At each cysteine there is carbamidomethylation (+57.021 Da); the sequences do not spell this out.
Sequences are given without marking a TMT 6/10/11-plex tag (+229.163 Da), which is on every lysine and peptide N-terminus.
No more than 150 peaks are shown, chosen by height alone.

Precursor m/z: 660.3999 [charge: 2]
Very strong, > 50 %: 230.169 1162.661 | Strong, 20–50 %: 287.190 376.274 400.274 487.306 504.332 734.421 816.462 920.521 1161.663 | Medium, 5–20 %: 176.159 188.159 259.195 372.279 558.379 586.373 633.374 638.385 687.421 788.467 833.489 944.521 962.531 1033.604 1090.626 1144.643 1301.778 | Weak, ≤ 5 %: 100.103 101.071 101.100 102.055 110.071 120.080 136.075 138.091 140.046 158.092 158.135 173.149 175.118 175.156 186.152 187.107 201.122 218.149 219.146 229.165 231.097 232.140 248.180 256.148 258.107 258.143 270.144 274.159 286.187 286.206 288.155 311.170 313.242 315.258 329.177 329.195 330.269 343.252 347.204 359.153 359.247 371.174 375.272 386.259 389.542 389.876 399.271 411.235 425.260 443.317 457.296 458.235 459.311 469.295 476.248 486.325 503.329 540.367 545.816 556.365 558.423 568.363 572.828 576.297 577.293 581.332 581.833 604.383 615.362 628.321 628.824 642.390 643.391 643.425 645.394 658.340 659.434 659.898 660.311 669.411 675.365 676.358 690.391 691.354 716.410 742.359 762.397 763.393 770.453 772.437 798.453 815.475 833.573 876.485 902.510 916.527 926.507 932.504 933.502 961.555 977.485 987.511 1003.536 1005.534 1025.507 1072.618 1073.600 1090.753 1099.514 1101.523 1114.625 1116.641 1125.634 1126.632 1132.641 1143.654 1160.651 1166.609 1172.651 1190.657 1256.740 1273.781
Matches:
- GLSVTEQK 99%
Calculated mass: 1318.7862 Da; Precursor error: -0.7 ppm; Matched intensity: 56%; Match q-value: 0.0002; Protein: Nck-associated protein 1 homolog (napA, A7RU46); Taxon: Nematostella vectensis; Order taken from the database: none
Fragment annotation:
376.27	y(1)
504.33	y(2)
633.37	y(3)
734.42	y(4)
833.49	y(5)
920.52	y(6)
1033.60	y(7)
287.19	b(1)
400.27	b(2)
487.31	b(3)
586.37	b(4)
687.42	b(5)
816.46	b(6)
944.52	b(7)
359.25	y(1)-NH3
486.33	y(2)-H2O
615.36	y(3)-H2O
716.41	y(4)-H2O
815.48	y(5)-H2O
902.51	y(6)-H2O
469.30	b(3)-H2O
568.36	b(4)-H2O
669.41	b(5)-H2O
798.45	b(6)-H2O
926.51	b(7)-H2O
259.20	a(1)
372.28	a(2)
459.31	a(3)
558.38	a(4)
788.47	a(6)
916.53	a(7)
187.11	int. SV
201.12	int. LS
231.10	int. TE
258.11	int. EQ
270.14	int. SVT-H2O
288.16	int. SVT
359.15	int. TEQ
101.07	Imm-Q
102.06	Imm-E
230.17	cleaved tag

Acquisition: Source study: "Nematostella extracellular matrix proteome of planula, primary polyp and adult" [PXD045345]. The sample comes from Nematostella vectensis. The protease used was trypsin. Data were collected on Q Exactive.